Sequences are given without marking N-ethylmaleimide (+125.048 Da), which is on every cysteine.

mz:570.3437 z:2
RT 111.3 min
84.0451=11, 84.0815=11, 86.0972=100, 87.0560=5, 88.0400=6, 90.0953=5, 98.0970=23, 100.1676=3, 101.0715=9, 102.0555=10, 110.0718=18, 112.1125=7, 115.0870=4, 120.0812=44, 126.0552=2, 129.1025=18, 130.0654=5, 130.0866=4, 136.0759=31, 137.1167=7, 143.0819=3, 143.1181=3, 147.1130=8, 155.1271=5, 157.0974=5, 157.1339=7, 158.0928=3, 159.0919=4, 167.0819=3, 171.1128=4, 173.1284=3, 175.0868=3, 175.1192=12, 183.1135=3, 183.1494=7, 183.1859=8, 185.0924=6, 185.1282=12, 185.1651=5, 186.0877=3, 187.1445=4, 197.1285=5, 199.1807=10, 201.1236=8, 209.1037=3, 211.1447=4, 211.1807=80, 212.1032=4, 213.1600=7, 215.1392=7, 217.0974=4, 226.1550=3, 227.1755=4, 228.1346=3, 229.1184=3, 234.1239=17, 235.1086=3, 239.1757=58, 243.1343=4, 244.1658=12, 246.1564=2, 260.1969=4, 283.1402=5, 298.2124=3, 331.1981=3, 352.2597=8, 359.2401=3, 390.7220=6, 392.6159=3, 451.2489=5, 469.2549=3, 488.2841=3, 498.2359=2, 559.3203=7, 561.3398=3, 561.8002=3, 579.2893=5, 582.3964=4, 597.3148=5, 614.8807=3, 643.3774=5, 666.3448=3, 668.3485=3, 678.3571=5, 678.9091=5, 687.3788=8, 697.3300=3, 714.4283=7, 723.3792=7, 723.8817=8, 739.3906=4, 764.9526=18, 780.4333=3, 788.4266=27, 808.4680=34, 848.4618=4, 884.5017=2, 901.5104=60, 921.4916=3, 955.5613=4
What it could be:
  (+26.02)-IVLTQAELAR (0.75)
Neutral mass: 1138.673 Da
Fragment matches:
y1 175.1192
y2 246.1564
y3 359.2401
y4 488.2841
y5 559.3203
y6 687.3788
y7 788.4266
y8 901.5104
b2 239.1757
b3 352.2597
y1-NH3 158.0928
a1 112.1125
a2 211.1807
precursor-H2O²⁺ 561.3398
immonium E-H2O 84.0451
immonium L/I 86.0972
immonium Q 101.0715
immonium E 102.0555

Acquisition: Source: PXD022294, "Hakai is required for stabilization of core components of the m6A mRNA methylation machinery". The biological material was derived from Drosophila melanogaster. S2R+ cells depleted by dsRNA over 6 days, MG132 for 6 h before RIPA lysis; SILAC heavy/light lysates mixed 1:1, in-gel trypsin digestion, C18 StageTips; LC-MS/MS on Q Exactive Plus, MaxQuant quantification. Conditions of this sample: strain: S2R+; material: cells; silac mix: Hakai knockdown (heavy) vs lacZ control knockdown (light), forward. Digestion protease: trypsin. Spectra were recorded on Q Exactive Plus using HCD fragmentation.